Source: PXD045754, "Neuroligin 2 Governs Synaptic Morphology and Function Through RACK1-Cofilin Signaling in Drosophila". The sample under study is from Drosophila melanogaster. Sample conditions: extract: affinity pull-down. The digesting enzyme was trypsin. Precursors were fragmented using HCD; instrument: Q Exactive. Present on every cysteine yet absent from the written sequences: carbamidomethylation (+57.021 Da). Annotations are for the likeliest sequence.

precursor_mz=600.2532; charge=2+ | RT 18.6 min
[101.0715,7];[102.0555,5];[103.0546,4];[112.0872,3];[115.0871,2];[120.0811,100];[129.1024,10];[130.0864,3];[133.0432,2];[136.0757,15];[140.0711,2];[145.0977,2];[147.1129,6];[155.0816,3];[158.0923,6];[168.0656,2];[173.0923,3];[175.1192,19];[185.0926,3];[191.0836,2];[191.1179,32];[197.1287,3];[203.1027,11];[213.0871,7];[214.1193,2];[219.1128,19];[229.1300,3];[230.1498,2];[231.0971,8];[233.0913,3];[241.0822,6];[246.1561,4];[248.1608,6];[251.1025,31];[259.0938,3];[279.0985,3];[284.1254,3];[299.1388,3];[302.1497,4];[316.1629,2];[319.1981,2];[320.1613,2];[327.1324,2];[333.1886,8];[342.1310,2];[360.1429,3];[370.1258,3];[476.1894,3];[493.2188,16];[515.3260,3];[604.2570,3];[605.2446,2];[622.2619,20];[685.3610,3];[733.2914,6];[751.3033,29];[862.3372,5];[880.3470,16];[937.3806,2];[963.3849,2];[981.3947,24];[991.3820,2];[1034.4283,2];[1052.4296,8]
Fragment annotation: 175.1192 [y1 +R], 246.1561 [y2 +A], 333.1886 [y3 +S], 493.2188 [y4 +C], 622.2619 [y5 +E], 751.3033 [y6 +E], 880.3470 [y7 +E], 981.3947 [y8 +T], 1052.4296 [y9 +A], 219.1128 [b2 +FA], 320.1613 [b3 +T], 158.0923 [y1-NH3], 229.1300 [y2-NH3], 316.1629 [y3-NH3], 476.1894 [y4-NH3], 604.2570 [y5-H2O], 733.2914 [y6-H2O], 862.3372 [y7-H2O], 963.3849 [y8-H2O], 1034.4283 [y9-H2O], 302.1497 [b3-H2O], 191.1179 [a2], 145.0977 [int(AT-CO)], 155.0816 [int(AT-H2O)], 173.0923 [int(AT)], 203.1027 [int(TE-CO)], 213.0871 [int(TE-H2O)], 231.0971 [int(TE)], 241.0822 [int(EE-H2O)], 259.0938 [int(EE)], 342.1310 [int(TEE-H2O)], 360.1429 [int(TEE)], 102.0555 [E immonium], 112.0872 [R-NH3 immonium], 120.0811 [F immonium], 133.0432 [C(cam) immonium]
Peptide call: FATEEECSAR, secure, 99%
Formula: C48H74N14O20S
Theoretical neutral mass: 1198.4925 Da
Backbone bonds with an ion: 9 of 9
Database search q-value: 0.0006
From protein: Papilin (Ppn, Q868Z9)